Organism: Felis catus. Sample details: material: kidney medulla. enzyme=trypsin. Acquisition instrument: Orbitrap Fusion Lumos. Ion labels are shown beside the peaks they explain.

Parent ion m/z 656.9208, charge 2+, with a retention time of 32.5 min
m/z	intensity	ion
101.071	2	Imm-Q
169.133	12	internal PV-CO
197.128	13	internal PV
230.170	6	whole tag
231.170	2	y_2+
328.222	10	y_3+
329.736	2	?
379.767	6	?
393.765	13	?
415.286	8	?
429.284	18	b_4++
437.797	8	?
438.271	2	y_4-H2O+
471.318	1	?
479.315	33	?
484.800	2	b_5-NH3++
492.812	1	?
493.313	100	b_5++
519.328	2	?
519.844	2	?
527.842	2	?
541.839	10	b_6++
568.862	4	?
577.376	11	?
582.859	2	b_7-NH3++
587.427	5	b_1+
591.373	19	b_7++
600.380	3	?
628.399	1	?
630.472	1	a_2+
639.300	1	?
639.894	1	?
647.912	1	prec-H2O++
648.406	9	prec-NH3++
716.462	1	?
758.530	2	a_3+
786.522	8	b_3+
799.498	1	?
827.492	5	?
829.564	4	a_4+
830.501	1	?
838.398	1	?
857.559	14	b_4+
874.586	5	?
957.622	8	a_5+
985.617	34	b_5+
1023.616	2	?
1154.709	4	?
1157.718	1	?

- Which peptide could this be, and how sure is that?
    [+229.1629]-K[+229.1629]AQAQPVL - confident, 99%

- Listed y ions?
  y2 and y3.